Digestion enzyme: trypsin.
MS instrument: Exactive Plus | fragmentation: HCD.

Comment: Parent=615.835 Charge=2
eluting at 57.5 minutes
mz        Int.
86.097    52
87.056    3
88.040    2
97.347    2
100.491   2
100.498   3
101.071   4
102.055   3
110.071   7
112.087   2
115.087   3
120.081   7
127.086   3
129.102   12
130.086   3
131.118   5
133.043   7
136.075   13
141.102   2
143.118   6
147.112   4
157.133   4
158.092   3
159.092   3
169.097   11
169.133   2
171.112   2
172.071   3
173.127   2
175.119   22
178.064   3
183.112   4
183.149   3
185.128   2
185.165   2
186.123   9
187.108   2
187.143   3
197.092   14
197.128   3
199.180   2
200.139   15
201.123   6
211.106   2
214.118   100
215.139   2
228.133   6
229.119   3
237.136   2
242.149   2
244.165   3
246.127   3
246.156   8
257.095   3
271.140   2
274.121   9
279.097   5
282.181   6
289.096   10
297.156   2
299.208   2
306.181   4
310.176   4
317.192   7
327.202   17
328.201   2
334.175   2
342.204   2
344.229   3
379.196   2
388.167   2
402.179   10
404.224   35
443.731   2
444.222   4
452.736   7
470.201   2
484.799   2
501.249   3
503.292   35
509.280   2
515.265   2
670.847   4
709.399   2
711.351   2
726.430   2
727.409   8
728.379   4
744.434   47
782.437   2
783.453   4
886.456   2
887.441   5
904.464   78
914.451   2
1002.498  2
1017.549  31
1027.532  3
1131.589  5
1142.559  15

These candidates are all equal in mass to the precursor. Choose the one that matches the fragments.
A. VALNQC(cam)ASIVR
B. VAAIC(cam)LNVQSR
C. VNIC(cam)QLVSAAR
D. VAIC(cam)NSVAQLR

Answer: C, VNIC(cam)QLVSAAR.

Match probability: 99%
Fragment annotation:
  175.119 y(1)+
  246.156 y(2)+
  317.192 y(3)+
  404.224 y(4)+
  503.292 y(5)+
  744.434 y(7)+
  904.464 y(8)+
  452.736 y(8)++
  1017.549 y(9)+
  509.280 y(9)++
  1131.589 y(10)+
  214.118 b(2)+
  327.202 b(3)+
  728.379 b(6)+
  158.092 y(1)-NH3+
  726.430 y(7)-H2O+
  727.409 y(7)-NH3+
  886.456 y(8)-H2O+
  887.441 y(8)-NH3+
  443.731 y(8)-H2O++
  444.222 y(8)-NH3++
  197.092 b(2)-NH3+
  310.176 b(3)-NH3+
  470.201 b(4)-NH3+
  711.351 b(6)-NH3+
  186.123 a(2)+
  299.208 a(3)+
  169.097 internal VS-H2O
  187.108 internal VS
  200.139 internal NI-CO
  228.133 internal NI
  242.149 internal QL
  246.127 internal IC(cam)-CO
  274.121 internal IC(cam)
  289.096 internal C(cam)Q
  402.179 internal IC(cam)Q
  501.249 internal C(cam)QLV
  515.265 internal IC(cam)QL
  86.097 imm. L/I
  87.056 imm. N
  101.071 imm. Q
  112.087 imm. R-NH3
  133.043 imm. C(cam)